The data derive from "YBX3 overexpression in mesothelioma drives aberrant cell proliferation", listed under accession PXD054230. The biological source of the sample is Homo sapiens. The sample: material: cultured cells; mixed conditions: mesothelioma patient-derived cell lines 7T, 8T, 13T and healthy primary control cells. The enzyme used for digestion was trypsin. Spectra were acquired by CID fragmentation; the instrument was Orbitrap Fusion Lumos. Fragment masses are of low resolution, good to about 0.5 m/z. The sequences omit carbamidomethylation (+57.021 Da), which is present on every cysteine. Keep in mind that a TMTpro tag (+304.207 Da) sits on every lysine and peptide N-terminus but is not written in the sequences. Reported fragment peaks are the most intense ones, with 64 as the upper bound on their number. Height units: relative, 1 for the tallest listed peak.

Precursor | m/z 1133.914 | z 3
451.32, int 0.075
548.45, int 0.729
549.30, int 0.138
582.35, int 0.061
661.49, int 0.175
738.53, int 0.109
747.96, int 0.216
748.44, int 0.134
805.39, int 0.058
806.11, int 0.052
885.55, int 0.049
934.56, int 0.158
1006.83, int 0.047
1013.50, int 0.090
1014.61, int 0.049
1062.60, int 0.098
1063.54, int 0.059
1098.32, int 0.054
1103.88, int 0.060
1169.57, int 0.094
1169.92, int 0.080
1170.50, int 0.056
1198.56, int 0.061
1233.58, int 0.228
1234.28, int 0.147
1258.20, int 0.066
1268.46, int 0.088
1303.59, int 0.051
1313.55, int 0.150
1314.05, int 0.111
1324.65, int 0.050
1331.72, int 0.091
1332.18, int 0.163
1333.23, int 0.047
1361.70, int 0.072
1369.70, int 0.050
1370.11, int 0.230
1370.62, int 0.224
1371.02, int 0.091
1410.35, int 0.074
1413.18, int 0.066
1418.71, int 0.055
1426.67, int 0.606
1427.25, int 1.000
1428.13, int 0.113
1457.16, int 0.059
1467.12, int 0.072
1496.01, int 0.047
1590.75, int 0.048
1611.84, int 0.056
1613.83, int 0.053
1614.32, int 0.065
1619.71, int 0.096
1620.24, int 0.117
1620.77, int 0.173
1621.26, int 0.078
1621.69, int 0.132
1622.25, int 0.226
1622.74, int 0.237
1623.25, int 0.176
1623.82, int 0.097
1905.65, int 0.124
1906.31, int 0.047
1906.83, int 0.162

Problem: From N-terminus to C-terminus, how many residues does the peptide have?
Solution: Residues: 21.

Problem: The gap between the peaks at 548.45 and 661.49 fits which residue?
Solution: Subtraction gives 113.04, which matches the residue mass of leucine or isoleucine (L/I) (113.08).

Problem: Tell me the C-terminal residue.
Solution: Lysine (K).

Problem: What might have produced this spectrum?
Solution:
1) YNGVFQECCQAEDKGACLLPK (very high)

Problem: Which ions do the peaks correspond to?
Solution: 451.32 is y1 | 548.45 is y2 | 661.49 is y3 | 934.56 is y5 | 1062.60 is y7 | 1258.20 is y16++ | 1331.72 is y17++ | 582.35 is b2 | 738.53 is b4 | 885.55 is b5 | 1013.50 is b6 | 1590.75 is b10 | 1905.65 is b13 | 1169.57 is b14++ | 1233.58 is b16++ | 1313.55 is b17++ | 1370.11 is b18++ | 1426.67 is b19++ | 549.30 is y2 M+1 | 1014.61 is b6 M+1 | 1063.54 is y7 M+1

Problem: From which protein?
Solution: Albumin (ALB, P02769, Bos taurus), residues 184 to 204.